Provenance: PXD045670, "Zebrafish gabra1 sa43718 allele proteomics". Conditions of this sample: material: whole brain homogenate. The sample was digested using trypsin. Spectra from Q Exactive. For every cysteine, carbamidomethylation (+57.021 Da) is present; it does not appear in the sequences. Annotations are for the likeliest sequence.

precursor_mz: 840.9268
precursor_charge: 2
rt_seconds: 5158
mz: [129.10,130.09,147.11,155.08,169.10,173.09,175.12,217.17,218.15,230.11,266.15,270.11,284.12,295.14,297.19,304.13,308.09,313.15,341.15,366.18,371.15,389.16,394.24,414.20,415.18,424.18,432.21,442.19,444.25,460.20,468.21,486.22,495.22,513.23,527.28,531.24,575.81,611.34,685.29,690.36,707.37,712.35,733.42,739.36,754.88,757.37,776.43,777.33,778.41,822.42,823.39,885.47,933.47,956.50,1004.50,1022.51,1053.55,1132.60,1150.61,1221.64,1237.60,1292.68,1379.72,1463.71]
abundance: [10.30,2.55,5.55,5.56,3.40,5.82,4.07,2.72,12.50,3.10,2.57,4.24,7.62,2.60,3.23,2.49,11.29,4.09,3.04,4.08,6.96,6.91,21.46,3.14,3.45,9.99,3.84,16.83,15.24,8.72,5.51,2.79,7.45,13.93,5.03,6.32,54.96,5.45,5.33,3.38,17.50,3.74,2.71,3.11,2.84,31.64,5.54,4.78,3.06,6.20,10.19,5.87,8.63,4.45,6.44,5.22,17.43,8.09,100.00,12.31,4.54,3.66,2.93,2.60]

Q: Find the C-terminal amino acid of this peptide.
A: Lysine (K).

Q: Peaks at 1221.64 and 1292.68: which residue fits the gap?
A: It works out to 71.04, which fits alanine (A) (residue mass 71.04).

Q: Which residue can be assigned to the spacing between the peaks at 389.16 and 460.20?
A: Observed 71.04, residue mass 71.04, matched to alanine (A).

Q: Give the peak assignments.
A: {"y(1)": 147.11, "y(2)": 218.15, "y(4)": 444.25, "y(7)": 757.37, "y(8)": 885.47, "y(9)": 956.50, "y(10)": 1053.55, "y(10)++": 527.28, "y(11)": 1150.61, "y(11)++": 575.81, "y(12)": 1221.64, "y(13)": 1292.68, "y(14)": 1379.72, "y(14)++": 690.36, "y(15)++": 754.88, "b(2)": 173.09, "b(4)": 389.16, "b(5)": 460.20, "b(6)": 531.24, "b(13)": 1237.60, "b(15)": 1463.71, "y(1)-H2O": 129.10, "y(1)-NH3": 130.09, "y(7)-H2O": 739.36, "y(11)-H2O": 1132.60, "b(2)-H2O": 155.08, "b(3)-H2O": 284.12, "b(4)-H2O": 371.15, "b(5)-H2O": 442.19, "b(6)-H2O": 513.23, "b(11)-NH3": 1004.50, "a(5)": 432.21, "internal-AP": 169.10, "internal-SAA": 230.11, "internal-APP": 266.15, "internal-PAK": 297.19, "internal-PPAK": 394.24}

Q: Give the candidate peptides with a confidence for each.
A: ATESAAPPAKPSEPEAK
Reliability: 0.99

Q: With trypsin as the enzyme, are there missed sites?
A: Zero missed sites.